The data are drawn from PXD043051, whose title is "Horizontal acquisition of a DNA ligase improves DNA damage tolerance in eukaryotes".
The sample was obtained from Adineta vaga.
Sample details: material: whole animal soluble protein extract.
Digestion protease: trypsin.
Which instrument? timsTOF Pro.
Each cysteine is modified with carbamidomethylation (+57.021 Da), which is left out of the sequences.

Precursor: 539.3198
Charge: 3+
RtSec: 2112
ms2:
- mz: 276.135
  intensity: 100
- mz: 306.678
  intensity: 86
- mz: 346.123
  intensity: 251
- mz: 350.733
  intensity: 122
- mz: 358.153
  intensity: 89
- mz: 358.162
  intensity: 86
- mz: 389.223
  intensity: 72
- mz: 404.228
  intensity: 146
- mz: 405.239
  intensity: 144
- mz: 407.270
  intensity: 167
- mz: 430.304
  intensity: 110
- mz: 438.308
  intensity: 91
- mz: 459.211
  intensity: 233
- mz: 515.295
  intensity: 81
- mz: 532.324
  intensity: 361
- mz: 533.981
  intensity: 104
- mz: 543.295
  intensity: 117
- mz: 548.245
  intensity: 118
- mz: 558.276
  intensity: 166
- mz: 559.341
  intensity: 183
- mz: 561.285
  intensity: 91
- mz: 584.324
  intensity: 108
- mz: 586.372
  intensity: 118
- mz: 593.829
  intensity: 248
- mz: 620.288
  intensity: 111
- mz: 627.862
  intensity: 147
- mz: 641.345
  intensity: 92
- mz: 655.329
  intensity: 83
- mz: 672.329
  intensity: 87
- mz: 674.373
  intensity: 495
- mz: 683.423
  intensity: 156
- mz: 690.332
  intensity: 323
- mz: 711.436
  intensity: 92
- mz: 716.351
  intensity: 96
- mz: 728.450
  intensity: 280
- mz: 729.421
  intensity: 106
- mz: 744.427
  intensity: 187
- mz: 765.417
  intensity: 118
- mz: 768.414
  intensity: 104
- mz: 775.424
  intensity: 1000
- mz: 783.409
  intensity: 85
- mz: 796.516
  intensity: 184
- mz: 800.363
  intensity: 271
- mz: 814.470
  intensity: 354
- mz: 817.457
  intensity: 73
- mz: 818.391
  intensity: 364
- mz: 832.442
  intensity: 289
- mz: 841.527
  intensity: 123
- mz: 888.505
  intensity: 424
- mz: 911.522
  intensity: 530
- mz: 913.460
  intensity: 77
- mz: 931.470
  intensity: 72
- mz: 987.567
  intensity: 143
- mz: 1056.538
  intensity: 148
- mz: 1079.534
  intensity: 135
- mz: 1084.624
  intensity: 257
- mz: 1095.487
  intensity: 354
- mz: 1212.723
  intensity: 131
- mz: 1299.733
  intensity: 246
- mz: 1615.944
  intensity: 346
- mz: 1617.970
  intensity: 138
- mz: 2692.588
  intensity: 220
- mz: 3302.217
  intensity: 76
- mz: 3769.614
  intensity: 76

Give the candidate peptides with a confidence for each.
KFQKPVITDELVAK, very strong

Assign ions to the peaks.
430.304 (y4), 559.341 (y5), 674.373 (y6), 775.424 (y7), 888.505 (y8), 987.567 (y9), 1084.624 (y10), 1212.723 (y11), 744.427 (y13++), 404.228 (b3), 532.324 (b4), 728.450 (b6), 841.527 (b7), 593.829 (b10++), 1299.733 (b11), 515.295 (b4-NH3), 306.678 (b5-NH3++), 1615.944 (parent), 346.123 (int(TDE)), 358.162 (int(DEL)), 438.308 (int(KPVI)), 459.211 (int(ITDE)), 655.329 (int(PVITDE))

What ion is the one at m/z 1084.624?
Assignment for m/z 1084.624: y10, i.e. the last 10 residues (PVITDELVAK), charge 1+.

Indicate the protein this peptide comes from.
Signal recognition particle subunit SRP68 (XAT740_LOCUS30902, A0A815GKE7, Adineta ricciae), residues 80 to 93 (shared; other genes: 7).

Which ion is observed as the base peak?
For m/z 775.424, the assignment is y7: the last 7 residues (TDELVAK), charge 1+.